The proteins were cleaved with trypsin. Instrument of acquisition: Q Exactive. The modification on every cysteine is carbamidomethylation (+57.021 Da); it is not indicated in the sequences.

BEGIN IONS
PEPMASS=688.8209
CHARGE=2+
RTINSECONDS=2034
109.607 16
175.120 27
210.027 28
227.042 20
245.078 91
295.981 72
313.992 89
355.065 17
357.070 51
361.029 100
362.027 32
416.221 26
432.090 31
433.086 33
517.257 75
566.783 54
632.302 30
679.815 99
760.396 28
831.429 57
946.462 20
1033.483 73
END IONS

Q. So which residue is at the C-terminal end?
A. Arginine (R)

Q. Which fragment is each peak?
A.
mz,ion
679.815,p-H2O²⁺
245.078,b2
517.257,y9²⁺
1033.483,y9
831.429,y7
566.783,y10²⁺
632.302,y5
760.396,y6
175.120,y1
416.221,y7²⁺
946.462,y8

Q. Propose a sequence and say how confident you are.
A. EDVSDAKDDQVR, 99%

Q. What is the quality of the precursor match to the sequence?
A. Calc. m/z 688.8181, error +4.1 ppm.

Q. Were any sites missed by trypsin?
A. The chain stayed uncut after K7, which makes 1.